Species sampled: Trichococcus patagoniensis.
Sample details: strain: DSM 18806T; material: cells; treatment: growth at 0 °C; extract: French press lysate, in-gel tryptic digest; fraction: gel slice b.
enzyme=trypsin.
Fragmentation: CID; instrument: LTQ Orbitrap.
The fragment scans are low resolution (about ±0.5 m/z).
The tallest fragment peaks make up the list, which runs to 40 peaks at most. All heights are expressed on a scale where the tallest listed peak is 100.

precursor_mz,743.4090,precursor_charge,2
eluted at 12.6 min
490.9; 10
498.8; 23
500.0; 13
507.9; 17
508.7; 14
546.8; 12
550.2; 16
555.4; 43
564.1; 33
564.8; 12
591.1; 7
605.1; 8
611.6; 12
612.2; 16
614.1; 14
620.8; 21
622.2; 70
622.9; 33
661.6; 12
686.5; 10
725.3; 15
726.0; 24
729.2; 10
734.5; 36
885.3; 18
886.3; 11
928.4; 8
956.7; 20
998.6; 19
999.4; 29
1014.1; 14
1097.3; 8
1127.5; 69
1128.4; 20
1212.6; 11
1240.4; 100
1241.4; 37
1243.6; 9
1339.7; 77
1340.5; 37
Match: IEGTEARGNAQIVK
How sure: confident
Close rivals: nothing close
Formula: C62H108N20O22
Theoretical neutral mass: 1484.7947 Da
Cleavages seen: 9 of 13
Marked peaks: 620.8 = b12++, 622.2 = y12++, 729.2 = y7, 734.5 = parent-H2O++, 885.3 = y8, 886.3 = y8 isotope, 928.4 = b9, 956.7 = y9, 999.4 = b10, 1127.5 = b11, 1128.4 = b11 isotope, 1212.6 = a12, 1240.4 = b12, 1241.4 = b12 isotope, 1243.6 = y12, 1339.7 = b13, 1340.5 = b13 isotope